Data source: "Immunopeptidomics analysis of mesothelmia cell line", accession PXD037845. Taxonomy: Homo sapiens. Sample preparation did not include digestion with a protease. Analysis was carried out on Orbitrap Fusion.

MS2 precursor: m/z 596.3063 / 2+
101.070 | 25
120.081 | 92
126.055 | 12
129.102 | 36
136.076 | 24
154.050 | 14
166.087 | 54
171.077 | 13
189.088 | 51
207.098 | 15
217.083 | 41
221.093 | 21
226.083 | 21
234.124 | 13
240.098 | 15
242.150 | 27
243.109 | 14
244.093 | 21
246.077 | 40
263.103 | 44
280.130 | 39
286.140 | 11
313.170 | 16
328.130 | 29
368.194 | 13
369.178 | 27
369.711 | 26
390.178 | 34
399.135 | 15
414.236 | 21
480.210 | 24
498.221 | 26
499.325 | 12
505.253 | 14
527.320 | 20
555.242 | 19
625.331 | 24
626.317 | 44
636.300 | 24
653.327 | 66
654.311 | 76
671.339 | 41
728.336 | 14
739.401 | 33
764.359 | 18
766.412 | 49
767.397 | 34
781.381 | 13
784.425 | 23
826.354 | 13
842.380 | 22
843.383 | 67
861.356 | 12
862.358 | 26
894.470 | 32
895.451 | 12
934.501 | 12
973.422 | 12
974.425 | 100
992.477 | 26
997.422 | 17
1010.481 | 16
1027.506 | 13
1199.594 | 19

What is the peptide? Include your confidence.
QEKEGVIQNF
Probability correct: 0.99

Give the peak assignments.
166.09	y1+
280.13	y2+
934.50	y8+
671.34	b6+
784.43	b7+
263.10	y2-NH3+
390.18	y3-H2O+
240.10	b2-H2O+
368.19	b3-H2O+
369.18	b3-NH3+
498.22	b4-NH3+
555.24	b5-NH3+
653.33	b6-H2O+
654.31	b6-NH3+
766.41	b7-H2O+
767.40	b7-NH3+
894.47	b8-H2O+
895.45	b8-NH3+
505.25	b9-NH3++
101.07	a1+
286.14	int(EGV)
414.24	int(KEGV)
120.08	imm. F
Probable second peptide in the scan: SEMNERNYF (2+, m/z 595.25): b2+ 217.08, y5+ 728.34, y6+ 842.38, b7+ 861.36, y7+ 973.42